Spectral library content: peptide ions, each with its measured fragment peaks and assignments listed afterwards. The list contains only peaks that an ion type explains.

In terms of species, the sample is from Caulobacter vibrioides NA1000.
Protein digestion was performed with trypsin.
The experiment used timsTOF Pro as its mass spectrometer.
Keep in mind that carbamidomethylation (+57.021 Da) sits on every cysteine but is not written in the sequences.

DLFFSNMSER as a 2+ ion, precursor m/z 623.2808
201.122 14 a(2)
229.116 11 b(2)
362.161 4 y(6)++
376.187 21 b(3)
382.175 4 int(FFS)
391.191 19 y(3)
505.211 2 y(4)-NH3
509.230 3 y(8)++
522.232 10 y(4)
523.262 4 b(4)
614.283 4 precursor-H2O++
636.279 30 y(5)
706.273 4 y(6)-NH3
707.295 3 b(6)-NH3
723.309 100 y(6)
870.376 69 y(7)
999.448 15 y(8)-H2O
1017.447 38 y(8)
How sure: 0.99

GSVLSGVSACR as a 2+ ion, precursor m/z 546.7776
226.119 4 b(3)-H2O
244.126 5 b(3)
318.119 7 y(2)-NH3
329.217 6 a(4)
357.213 6 b(4)
425.216 4 y(8)++
493.218 24 y(4)
572.339 5 a(7)
582.322 4 b(7)-H2O
592.287 23 y(5)
600.336 17 b(7)
649.308 72 y(6)
718.332 4 y(7)-H2O
736.343 100 y(7)
831.413 3 y(8)-H2O
849.422 34 y(8)
How sure: 0.99

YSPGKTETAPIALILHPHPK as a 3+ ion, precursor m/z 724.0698
244.163 13 y(2)
283.178 12 int(PGK)
364.716 9 y(6)++
381.227 17 y(3)
403.183 8 int(TETA)
478.280 48 y(4)
508.244 10 b(10)-NH3++
600.312 12 b(12)-NH3++
608.814 21 b(12)++
615.330 30 y(5)
634.320 5 b(6)
665.357 13 b(13)++
718.407 6 precursor-NH3+++
728.426 38 y(6)
763.367 6 b(7)
769.445 8 b(15)-H2O++
841.510 22 y(7)
935.449 28 b(9)
954.600 9 y(8)
955.603 10 y(8) iso1
1025.629 11 y(9)
1235.758 7 y(11)
1637.949 13 y(15)
1692.940 9 b(16)
1920.106 100 y(18)
2007.139 26 y(19)
2170.210 54 precursor
How sure: 0.99

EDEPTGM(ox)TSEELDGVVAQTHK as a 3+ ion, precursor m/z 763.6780
245.076 3 b(2)
342.195 11 y(6)++
356.111 5 b(3)-H2O
374.116 11 b(3)
385.221 7 y(3)
420.236 5 y(8)++
453.166 2 b(4)-H2O
496.255 4 y(4)-NH3
513.283 10 y(4)
534.292 3 y(10)++
572.224 7 b(5)
584.313 23 y(5)
611.236 3 b(6)-H2O
683.386 33 y(6)
757.385 9 y(14)++
758.271 5 b(7)-H2O
782.453 5 y(7)
821.896 3 y(15)-H2O++
839.474 15 y(8)
850.906 3 y(16)-NH3++
954.507 18 y(9)
1717.803 25 y(16)
1818.852 9 y(17)
1897.897 20 y(18)-H2O
1915.911 100 y(18)
How sure: 0.99

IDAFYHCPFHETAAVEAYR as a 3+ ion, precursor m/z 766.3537
409.220 3 y(3)
447.225 1 b(4)
538.263 1 y(4)
637.333 2 y(5)
708.371 5 y(6)
728.661 2 y(18)+++
729.330 2 b(6)-H2O
779.408 6 y(7)
795.345 2 b(13)++
879.385 2 a(7)
880.449 6 y(8)
907.384 3 b(7)
944.925 1 b(16)++
1009.500 3 y(9)
1390.682 3 y(12)
1550.706 5 y(13)
1687.772 6 y(14)
1850.839 5 y(15)
1997.898 10 y(16)
2068.930 16 y(17)
2297.046 100 precursor
How sure: 0.99